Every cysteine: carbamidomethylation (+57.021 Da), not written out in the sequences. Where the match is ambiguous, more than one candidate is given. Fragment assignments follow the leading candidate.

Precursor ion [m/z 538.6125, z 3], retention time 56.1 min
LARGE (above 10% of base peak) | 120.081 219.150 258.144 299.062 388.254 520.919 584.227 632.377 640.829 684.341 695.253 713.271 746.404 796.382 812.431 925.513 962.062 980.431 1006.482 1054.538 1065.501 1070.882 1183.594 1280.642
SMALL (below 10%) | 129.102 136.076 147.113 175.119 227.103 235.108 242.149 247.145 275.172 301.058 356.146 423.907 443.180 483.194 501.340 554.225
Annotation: -
Top candidate: unidentified
Measured neutral mass: 1612.816 Da

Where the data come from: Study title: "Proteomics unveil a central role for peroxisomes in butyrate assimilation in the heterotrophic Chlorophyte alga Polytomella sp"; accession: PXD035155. Taxonomy: Polytomella sp. SAG 198.80. Experimental condition: strain: SAG 198.80; material: cells; medium: HAP medium with acetate (1 gC/L); time: exponential growth phase. Proteolysis was carried out with trypsin. Spectra were acquired on Q Exactive HF.